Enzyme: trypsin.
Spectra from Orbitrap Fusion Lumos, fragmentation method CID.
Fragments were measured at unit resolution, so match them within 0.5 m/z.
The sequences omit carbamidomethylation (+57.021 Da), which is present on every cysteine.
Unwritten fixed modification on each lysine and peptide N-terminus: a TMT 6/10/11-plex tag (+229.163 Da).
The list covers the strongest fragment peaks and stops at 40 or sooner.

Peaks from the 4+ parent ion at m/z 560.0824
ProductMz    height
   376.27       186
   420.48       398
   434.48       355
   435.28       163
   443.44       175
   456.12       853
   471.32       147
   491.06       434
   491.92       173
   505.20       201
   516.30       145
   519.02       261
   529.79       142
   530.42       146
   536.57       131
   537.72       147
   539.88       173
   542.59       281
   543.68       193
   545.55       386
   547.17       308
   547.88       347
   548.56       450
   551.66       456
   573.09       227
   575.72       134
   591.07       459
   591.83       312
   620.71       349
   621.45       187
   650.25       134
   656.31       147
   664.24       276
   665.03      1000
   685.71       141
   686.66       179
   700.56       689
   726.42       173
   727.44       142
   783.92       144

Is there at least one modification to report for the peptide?
No reportable modification.

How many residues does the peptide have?
Its length is 16 residues.

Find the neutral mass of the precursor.
Taking the proton mass 1.00728 off the m/z and then multiplying by 4 gives 2236.300 Da.

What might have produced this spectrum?
* QGTPLIAFSLLPHEQK [0.99]

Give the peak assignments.
376.27 = y1, 434.48 = y5^2, 591.07 = y8^2, 664.24 = y9^2, 542.59 = y12^3, 516.30 = b3, 726.42 = b5, 573.09 = b9^2